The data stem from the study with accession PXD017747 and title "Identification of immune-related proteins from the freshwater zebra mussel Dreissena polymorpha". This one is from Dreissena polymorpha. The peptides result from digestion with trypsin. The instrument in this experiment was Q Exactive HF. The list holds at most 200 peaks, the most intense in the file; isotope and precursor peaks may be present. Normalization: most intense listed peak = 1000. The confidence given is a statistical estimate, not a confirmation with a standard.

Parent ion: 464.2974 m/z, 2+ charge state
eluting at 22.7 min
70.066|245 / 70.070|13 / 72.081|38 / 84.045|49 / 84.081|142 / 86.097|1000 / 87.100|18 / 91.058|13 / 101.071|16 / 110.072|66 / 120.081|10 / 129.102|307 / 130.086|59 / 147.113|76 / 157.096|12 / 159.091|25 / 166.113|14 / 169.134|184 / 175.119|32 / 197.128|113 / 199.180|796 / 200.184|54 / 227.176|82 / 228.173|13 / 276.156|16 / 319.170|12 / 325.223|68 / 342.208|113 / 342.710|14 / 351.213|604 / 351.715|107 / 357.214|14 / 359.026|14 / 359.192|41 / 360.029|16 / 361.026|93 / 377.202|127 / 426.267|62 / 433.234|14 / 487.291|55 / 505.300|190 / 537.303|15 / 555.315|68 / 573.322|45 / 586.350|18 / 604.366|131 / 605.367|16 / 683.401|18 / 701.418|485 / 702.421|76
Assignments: 147.11 is y1 +K, 276.16 is y2 +E, 377.20 is y3 +T, 505.30 is y4 +K, 604.37 is y5 +V, 701.42 is y6 +P, 351.21 is y6++, 227.18 is b2 +LI, 129.10 is y1-H2O, 130.09 is y1-NH3, 359.19 is y3-H2O, 487.29 is y4-H2O, 586.35 is y5-H2O, 683.40 is y6-H2O, 342.21 is y6-H2O++, 199.18 is a2, 169.13 is PV-CO internal, 197.13 is PV internal, 325.22 is PVK internal, 555.32 is PVKTE internal, 70.07 is imm P, 72.08 is imm V, 84.05 is imm E-H2O, 84.08 is imm K-NH3, 86.10 is imm L/I, 87.10 is imm L/I isotope, 200.18 is a2 isotope, 342.71 is y6-H2O++ isotope, 351.72 is y6++ isotope, 605.37 is y5 isotope, 702.42 is y6 isotope
Best match: LIPVKTEK, probability 0.99
Modifications: none; Calculated monoisotopic mass: 926.5801 Da; Precursor error: +0.2 ppm; Intensity explained: 91%; Cleavages seen: 6 of 7; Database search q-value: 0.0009; Protein's organism: Dreissena polymorpha; Precursor neutral mass: 926.580 Da; Order taken from the database: none